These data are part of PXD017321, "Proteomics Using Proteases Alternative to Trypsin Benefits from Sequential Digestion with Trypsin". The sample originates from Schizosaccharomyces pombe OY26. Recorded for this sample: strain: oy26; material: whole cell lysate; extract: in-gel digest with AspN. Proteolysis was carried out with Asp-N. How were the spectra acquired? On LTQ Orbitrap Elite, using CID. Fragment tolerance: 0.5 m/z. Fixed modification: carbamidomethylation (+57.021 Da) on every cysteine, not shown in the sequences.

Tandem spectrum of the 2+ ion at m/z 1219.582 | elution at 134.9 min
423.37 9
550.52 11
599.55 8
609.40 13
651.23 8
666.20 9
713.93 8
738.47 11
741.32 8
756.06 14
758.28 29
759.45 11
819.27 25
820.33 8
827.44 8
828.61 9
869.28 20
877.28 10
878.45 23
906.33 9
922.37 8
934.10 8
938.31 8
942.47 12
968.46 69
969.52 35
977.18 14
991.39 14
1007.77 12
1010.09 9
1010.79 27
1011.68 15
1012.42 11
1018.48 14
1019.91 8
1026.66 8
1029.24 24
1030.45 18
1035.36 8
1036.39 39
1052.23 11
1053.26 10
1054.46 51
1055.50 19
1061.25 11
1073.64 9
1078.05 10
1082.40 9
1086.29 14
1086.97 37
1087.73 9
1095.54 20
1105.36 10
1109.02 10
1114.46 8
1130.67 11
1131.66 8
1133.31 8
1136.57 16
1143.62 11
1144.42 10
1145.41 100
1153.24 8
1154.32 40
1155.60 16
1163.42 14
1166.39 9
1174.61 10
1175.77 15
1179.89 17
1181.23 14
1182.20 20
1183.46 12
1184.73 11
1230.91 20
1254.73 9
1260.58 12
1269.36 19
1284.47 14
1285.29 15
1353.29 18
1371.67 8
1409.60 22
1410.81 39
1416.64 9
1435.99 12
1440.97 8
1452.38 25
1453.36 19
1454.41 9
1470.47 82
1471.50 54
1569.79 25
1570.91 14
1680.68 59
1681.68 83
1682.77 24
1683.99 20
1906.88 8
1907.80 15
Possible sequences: {"DEGGSFYLCGPTWPLPEITSVL": "highly likely"}
Modifications: only the fixed ones; Molecular formula: C112H164N24O35S; Theoretical neutral mass: 2437.1512 Da; Explained intensity: 32%; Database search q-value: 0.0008; Organism: Schizosaccharomyces pombe; Peptide ends: one end was not made by the enzyme; Stretches of unproven order: D1-Y7, P14-L15, P16-E17, I18-L22
Fragment ions: 758.28 y7 | 968.46 y9 | 1409.60 y13 | 1569.79 y14 | 1682.77 y15 | 756.06 b7 | 869.28 b8 | 1029.24 b9 | 1086.29 b10 | 1183.46 b11 | 1284.47 b12 | 1470.47 b13 | 1680.68 b15 | 1906.88 b17 | 741.32 y7-NH3 | 1136.57 y10-H2O | 1452.38 b13-H2O | 759.45 y7 M+1 | 969.52 y9 M+1 | 1453.36 b13-H2O M+1 | 1471.50 b13 M+1 | 1570.91 y14 M+1